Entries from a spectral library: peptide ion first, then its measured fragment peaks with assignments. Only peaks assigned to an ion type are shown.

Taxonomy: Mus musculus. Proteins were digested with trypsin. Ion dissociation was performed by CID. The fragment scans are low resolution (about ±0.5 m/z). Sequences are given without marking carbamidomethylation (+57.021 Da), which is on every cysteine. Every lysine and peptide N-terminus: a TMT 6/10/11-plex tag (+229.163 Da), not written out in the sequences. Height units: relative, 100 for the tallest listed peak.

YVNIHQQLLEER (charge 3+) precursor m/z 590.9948
• (174.97,4) y1
• (304.20,40) y2
• (428.76,22) b5++
• (433.19,9) y3
• (449.19,15) y7-H2O++
• (492.08,3) b2
• (492.81,45) b6++
• (526.83,21) y8++
• (546.16,19) y4
• (556.85,48) b7++
• (583.25,7) y9++
• (585.25,78) precursor-H2O+++
• (606.26,17) b3
• (613.38,31) b8++
• (640.53,5) y10++
• (659.27,20) y5
• (669.84,21) b9++
• (719.46,55) b4
• (734.37,100) b10++
• (787.21,26) y6
• (788.27,6) y6 13C
• (798.95,25) b11++
• (856.34,17) b5
• (915.46,45) y7
• (1052.36,3) y8
Conf.: secure

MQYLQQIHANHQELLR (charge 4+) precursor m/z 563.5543
• (326.63,6) b3++
• (373.13,8) y9+++
• (383.19,28) y3-H2O or b4++
• (401.22,14) y3
• (455.37,7) y7++
• (489.16,37) b2
• (490.60,46) y8++
• (530.18,36) y4
• (531.13,7) y4 13C
• (615.88,47) y10++
• (636.25,11) b8++
• (652.15,100) b3
• (653.09,19) b3 13C
• (658.27,18) y5
• (663.00,7) b9-H2O++
• (679.82,61) y11++
• (743.85,80) y12++
• (765.25,43) b4
• (766.22,8) b4 13C
• (797.41,46) b11++
• (800.27,16) y13++
• (893.33,11) b5
Conf.: secure

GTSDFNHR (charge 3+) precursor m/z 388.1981
• (120.18,9) Imm-F
• (175.22,10) y1
• (287.32,69) b1 or y4++
• (312.27,14) y2
• (382.54,100) precursor-H2O+++
• (426.25,20) y3
• (475.27,17) b3
• (573.26,7) y4
• (590.26,47) b4
• (591.29,7) b4 13C
Conf.: probable